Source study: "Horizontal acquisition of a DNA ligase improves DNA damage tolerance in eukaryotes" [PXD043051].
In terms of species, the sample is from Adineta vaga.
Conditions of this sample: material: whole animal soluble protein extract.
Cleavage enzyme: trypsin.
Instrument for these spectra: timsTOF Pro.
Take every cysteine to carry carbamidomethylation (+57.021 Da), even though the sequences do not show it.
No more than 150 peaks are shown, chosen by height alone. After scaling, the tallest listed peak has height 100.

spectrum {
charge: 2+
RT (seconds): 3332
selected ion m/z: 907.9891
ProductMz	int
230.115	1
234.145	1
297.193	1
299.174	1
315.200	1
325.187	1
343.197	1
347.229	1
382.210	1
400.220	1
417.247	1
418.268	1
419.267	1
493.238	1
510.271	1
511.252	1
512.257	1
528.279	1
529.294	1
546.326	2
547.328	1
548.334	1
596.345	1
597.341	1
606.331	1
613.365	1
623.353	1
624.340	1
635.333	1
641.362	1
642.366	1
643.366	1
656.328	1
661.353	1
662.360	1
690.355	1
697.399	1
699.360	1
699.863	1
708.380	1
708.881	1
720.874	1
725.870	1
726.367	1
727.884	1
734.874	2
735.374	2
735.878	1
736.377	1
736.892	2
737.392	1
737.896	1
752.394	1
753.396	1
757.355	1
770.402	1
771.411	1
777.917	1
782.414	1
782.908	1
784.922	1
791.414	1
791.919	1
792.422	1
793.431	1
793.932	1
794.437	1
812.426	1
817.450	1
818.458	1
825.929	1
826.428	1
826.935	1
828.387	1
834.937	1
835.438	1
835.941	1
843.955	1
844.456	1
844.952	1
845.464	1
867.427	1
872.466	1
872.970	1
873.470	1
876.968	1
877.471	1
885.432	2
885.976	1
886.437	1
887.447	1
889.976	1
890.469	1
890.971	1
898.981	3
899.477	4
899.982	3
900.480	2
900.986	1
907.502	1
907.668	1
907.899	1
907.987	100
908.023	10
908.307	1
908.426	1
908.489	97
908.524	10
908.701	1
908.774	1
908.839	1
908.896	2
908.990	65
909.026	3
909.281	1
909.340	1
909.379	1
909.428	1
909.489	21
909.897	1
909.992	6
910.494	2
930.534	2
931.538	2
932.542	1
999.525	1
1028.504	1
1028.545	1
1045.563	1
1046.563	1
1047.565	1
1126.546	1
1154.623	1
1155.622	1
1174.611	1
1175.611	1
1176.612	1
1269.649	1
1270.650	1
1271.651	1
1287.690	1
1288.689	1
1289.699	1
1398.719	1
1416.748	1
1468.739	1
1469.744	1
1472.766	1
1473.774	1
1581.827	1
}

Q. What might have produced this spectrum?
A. AGTLGQLEDLRDQALSK
Est. probability: 0.99

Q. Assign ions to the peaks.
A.
230.115 b3
234.145 y2
299.174 internal LGQ
325.187 b4-H2O
343.197 b4
347.229 y3
382.210 b5-H2O
400.220 b5
418.268 y4
419.267 y4 isotope
510.271 b6-H2O
511.252 b6-NH3
528.279 b6
529.294 y5-NH3
546.326 y5
547.328 y5 isotope
548.334 y5 2nd isotope
613.365 a7
623.353 b7-H2O
624.340 b7-NH3
635.333 b12²⁺
641.362 b7
642.366 b7 isotope
643.366 b7 2nd isotope
661.353 y6
662.360 y6 isotope
690.355 b13-H2O²⁺
699.360 b13²⁺
699.863 b13²⁺ isotope
708.380 y12²⁺
708.881 y12²⁺ isotope
725.870 b14-H2O²⁺
726.367 b14-H2O²⁺ isotope
727.884 y13-H2O²⁺
734.874 b14²⁺
735.374 b14²⁺ isotope
735.878 b14²⁺ 2nd isotope
736.377 b14²⁺ 3rd isotope
736.892 y13²⁺
737.392 y13²⁺ isotope
737.896 y13²⁺ 2nd isotope
752.394 b8-H2O
753.396 b8-H2O isotope
770.402 b8
771.411 b8 isotope
782.414 b15-H2O²⁺
784.922 y14-NH3²⁺
791.414 b15²⁺
791.919 b15²⁺ isotope
792.422 b15²⁺ 2nd isotope
793.431 y14²⁺
793.932 y14²⁺ isotope
794.437 y14²⁺ 2nd isotope
817.450 y7
818.458 y7 isotope
825.929 b16-H2O²⁺
826.428 b16-H2O²⁺ isotope
826.935 b16-H2O²⁺ 2nd isotope
834.937 b16²⁺
835.438 b16²⁺ isotope
835.941 b16²⁺ 2nd isotope
843.955 y15²⁺
844.456 y15²⁺ isotope
844.952 y15²⁺ 2nd isotope
867.427 b9-H2O
872.466 y16²⁺
872.970 y16²⁺ isotope
873.470 y16²⁺ 2nd isotope
885.432 b9
886.437 b9 isotope
887.447 b9 2nd isotope
898.981 parent-H2O²⁺
899.477 parent-NH3²⁺
899.982 parent-NH3²⁺ isotope
900.480 parent-NH3²⁺ 2nd isotope
900.986 parent-NH3²⁺ 3rd isotope
907.987 parent²⁺
930.534 y8
931.538 y8 isotope
932.542 y8 2nd isotope
1028.545 y9-NH3
1045.563 y9
1046.563 y9 isotope
1047.565 y9 2nd isotope
1154.623 b11
1155.622 b11 isotope
1174.611 y10
1175.611 y10 isotope
1176.612 y10 2nd isotope
1269.649 b12
1270.650 b12 isotope
1271.651 b12 2nd isotope
1287.690 y11
1288.689 y11 isotope
1289.699 y11 2nd isotope
1398.719 y12-NH3
1468.739 b14
1469.744 b14 isotope
1472.766 y13
1473.774 y13 isotope
1581.827 b15

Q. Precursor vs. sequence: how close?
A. With a calculated m/z of 907.9840, the error comes to +5.6 ppm.

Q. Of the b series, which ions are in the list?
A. b3, b4, b5, b6, b7, b8, b9, b11, b12, b13, b14, b15 and b16.

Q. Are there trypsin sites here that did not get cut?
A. Missed after R11; count 1.